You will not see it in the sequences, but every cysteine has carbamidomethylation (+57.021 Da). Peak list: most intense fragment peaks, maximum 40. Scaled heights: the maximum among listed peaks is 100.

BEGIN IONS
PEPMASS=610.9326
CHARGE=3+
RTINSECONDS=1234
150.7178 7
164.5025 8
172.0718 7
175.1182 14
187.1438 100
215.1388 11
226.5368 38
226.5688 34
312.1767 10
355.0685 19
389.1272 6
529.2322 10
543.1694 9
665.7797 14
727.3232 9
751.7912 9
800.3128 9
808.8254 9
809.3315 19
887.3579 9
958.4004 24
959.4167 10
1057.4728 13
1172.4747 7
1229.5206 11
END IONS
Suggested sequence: TLNGDTGDVACDHYHR
Estimated probability: 99%
Mods: only the fixed ones; Calculated mass: 1829.7751 Da; Mass error: +0.5 ppm; Explained intensity: 65%; Bonds covered: 10 of 15; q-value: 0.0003; Neutral mass: 1829.776 Da; Stretches of unproven order: T1-L2, N3-D5, D12-Y14
What each peak is: 187.1438 is a2+, 958.4004 is y7+, 175.1182 is y1+, 665.7797 is y11++, 1057.4728 is y8+, 215.1388 is b2+, 1229.5206 is y10+, 529.2322 is y8++, 312.1767 is y2+, 800.3128 is y14-NH3++, 808.8254 is y14++, 751.7912 is b14-NH3++, 727.3232 is y5+, 887.3579 is y6+, 1172.4747 is y9+, 172.0718 is internal NG, 389.1272 is internal DTGD

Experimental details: The sample: organism: Fervidobacterium sp; strain: DSM 21710; genome: CP126500. Digestion: trypsin. Acquisition instrument: Orbitrap Exploris 480.